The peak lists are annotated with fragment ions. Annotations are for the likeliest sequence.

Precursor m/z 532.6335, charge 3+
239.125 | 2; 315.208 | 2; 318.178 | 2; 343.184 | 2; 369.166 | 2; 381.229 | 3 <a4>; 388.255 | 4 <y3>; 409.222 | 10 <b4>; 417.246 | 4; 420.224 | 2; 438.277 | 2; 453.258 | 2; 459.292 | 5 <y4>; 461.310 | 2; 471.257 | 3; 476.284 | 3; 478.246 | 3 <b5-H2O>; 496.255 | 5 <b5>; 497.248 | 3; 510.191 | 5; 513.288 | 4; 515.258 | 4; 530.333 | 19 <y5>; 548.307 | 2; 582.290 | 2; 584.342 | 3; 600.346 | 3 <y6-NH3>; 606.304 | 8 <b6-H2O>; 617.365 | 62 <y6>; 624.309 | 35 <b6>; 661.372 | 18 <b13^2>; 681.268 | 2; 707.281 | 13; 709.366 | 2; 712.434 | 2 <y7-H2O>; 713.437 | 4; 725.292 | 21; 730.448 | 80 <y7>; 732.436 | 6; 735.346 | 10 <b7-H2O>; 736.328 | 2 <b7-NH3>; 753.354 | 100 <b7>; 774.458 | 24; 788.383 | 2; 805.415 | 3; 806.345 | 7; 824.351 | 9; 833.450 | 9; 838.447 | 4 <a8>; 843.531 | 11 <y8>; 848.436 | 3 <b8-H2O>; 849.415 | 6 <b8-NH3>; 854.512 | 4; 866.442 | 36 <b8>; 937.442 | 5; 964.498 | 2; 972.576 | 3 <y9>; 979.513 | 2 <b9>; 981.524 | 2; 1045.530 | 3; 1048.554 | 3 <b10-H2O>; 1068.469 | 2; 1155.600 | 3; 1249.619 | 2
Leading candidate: THGISQEILSAALQK [99%]
Chemical formula: C69H118N20O23 | Error: +6.8 ppm | Measured neutral mass: 1594.879 Da
Apparently also in the isolation window: DHADANTVIMLVGNK (3+, m/z 533.27): 318.18 (y3), 417.25 (y4), 725.29 (b7), 774.46 (y7), 824.35 (b8), 937.44 (b9)

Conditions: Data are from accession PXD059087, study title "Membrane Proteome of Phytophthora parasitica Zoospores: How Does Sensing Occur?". Source organism: Phytophthora nicotianae. Sample details: material: zoospore flagella membrane fraction; time: zoospore stage; medium: V8 liquid medium, then 2% water agar for 7 days, zoospores released in water; extract: membrane-enriched (Mem-PER), SDS-PAGE gel band in-gel tryptic digest. Peptides were generated by digestion with trypsin. What were the spectra measured on? timsTOF Pro.